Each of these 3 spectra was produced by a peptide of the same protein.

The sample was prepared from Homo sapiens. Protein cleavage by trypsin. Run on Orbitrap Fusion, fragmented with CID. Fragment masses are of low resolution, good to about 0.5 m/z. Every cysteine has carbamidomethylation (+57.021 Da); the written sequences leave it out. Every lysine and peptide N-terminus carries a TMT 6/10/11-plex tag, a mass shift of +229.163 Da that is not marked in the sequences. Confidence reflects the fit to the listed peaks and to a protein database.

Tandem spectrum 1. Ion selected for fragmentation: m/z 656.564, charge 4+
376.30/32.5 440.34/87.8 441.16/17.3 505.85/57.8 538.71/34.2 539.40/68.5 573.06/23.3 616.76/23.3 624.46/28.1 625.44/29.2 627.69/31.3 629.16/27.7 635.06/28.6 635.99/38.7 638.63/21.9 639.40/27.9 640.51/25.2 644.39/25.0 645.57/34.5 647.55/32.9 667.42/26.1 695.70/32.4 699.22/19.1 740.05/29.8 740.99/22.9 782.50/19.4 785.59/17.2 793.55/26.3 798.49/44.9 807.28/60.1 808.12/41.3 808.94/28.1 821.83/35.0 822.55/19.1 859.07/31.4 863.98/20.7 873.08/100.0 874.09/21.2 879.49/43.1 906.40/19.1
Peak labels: {"y1": 376.30, "y5^2": 440.34, "y6^2": 505.85, "b12^3": 538.71, "y2": 539.40, "y13^3": 616.76, "b4-H2O": 644.39, "y3": 667.42, "y10^2": 740.05, "y4": 782.50, "b12^2": 807.28, "y12^2": 859.07, "b13-H2O^2": 863.98, "b13^2": 873.08, "y5": 879.49}
Ranking:
- TSEDNMTHMVTHMPDQYK [99%]

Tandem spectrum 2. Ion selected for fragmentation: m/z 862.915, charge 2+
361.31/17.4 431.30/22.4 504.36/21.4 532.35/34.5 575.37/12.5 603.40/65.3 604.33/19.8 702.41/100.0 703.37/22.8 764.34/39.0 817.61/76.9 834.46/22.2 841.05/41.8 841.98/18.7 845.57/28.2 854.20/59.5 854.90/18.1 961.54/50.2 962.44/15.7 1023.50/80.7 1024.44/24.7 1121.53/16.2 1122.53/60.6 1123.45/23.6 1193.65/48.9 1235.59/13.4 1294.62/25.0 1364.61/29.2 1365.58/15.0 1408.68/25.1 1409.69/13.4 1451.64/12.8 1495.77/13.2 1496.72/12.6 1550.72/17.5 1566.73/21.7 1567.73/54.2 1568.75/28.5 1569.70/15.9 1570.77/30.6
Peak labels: {"y3": 361.31, "b2": 431.30, "a3": 504.36, "b3": 532.35, "a4": 575.37, "b4": 603.40, "y5": 604.33, "b5": 702.41, "b5 isotope": 703.37, "y6": 764.34, "a6": 834.46, "p-H2O^2": 854.20, "p-NH3^2": 854.90, "b7": 961.54, "b7 isotope": 962.44, "y8": 1023.50, "y8 isotope": 1024.44, "b8": 1121.53, "y9": 1122.53, "y9 isotope": 1123.45, "y10": 1193.65, "b9": 1235.59, "y11": 1294.62, "b10": 1364.61, "b10 isotope": 1365.58, "y12": 1408.68, "y12 isotope": 1409.69, "b11": 1451.64, "b12": 1550.72}
Ranking:
- SNTAVCVCNESVR [99%]

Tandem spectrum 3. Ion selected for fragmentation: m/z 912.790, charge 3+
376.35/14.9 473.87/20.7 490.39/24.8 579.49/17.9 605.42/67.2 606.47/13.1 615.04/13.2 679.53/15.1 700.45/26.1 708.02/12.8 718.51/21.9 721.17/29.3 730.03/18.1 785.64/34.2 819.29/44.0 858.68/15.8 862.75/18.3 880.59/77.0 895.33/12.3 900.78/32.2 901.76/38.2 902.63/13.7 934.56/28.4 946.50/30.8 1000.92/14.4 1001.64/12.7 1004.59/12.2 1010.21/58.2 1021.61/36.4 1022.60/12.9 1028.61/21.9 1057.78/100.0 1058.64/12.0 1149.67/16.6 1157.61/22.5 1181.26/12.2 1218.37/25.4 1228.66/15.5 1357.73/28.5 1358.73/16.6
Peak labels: {"y1": 376.35, "y2": 490.39, "b8^2": 579.49, "y3": 605.42, "y3 isotope": 606.47, "b9^2": 615.04, "b10^2": 679.53, "b4": 700.45, "y4": 718.51, "b11-H2O^2": 721.17, "b11^2": 730.03, "b12-H2O^2": 785.64, "b13^2": 858.68, "b14^2": 901.76, "y6": 934.56, "y7-NH3": 1004.59, "b16^2": 1010.21, "y7": 1021.61, "y7 isotope": 1022.60, "b7": 1028.61, "b17-H2O^2": 1057.78, "y8": 1149.67, "b8": 1157.61, "b19^2": 1181.26, "b9": 1228.66, "b10": 1357.73, "b10 isotope": 1358.73}
Ranking:
- NQDLSLQEAETEQSDTLDNK [99%]

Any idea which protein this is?
Rho GTPase-activating protein 21 (ARHGAP21, Q5T5U3).